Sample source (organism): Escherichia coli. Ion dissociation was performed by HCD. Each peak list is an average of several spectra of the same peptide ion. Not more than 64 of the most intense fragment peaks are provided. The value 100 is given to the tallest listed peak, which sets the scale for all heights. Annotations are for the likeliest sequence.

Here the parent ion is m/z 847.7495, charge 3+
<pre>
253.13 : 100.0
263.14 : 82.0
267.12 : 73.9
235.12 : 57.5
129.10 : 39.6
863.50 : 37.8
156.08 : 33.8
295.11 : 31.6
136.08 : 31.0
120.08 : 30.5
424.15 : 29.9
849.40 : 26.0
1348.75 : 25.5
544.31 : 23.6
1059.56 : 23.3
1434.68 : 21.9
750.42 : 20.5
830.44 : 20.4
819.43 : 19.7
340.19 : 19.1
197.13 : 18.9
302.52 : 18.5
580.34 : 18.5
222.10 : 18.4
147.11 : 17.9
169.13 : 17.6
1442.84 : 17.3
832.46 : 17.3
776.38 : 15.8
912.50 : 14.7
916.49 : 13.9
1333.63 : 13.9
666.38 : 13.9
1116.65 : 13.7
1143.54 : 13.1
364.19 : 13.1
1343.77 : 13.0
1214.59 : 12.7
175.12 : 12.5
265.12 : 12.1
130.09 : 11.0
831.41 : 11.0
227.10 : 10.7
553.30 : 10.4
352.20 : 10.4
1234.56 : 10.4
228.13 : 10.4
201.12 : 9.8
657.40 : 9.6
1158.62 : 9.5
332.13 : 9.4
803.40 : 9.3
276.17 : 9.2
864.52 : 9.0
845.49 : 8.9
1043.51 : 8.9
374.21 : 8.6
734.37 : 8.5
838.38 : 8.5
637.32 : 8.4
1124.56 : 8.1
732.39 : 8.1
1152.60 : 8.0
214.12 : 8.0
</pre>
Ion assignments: {"120.08": "Imm-F", "129.10": "y1-H2O", "130.09": "y1-NH3", "136.08": "Imm-Y", "147.11": "y1", "267.12": "a2", "295.11": "b2", "332.13": "internal MAE", "424.15": "b3", "544.31": "y5", "657.40": "y6", "912.50": "y16++", "916.49": "y8", "1059.56": "y18++", "1152.60": "y10", "1348.75": "y12"}
Top candidate: MYEYMAEFKPVHVMQLPNSVK
Probability: 90%
Protein's organism: Escherichia coli | Order taken from the database: M1-Y2, Y4-M5, A6-K9, P10-V11, H12-V13, M14-Q15, P17-V20